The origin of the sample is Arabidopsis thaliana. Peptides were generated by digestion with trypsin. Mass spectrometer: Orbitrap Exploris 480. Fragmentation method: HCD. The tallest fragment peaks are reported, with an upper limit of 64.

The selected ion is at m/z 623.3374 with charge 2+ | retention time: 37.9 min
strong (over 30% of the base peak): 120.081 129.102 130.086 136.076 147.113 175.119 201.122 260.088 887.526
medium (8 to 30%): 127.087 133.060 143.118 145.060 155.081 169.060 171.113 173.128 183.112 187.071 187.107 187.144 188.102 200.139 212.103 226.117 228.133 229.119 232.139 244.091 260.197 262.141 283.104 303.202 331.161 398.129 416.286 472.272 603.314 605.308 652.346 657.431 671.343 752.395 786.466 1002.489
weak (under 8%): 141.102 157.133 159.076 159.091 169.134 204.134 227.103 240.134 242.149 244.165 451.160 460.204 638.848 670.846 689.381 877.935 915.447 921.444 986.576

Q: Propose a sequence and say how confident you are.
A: SGDVTELQIGVK - very high

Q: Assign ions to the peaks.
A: 129.102 -> y1-H2O+ | 130.086 -> y1-NH3+ | 145.060 -> b2+ | 147.113 -> y1+ | 260.088 -> b3+ | 303.202 -> y3+ | 416.286 -> y4+ | 460.204 -> b5+ | 657.431 -> y6+ | 786.466 -> y7+ | 887.526 -> y8+ | 986.576 -> y9+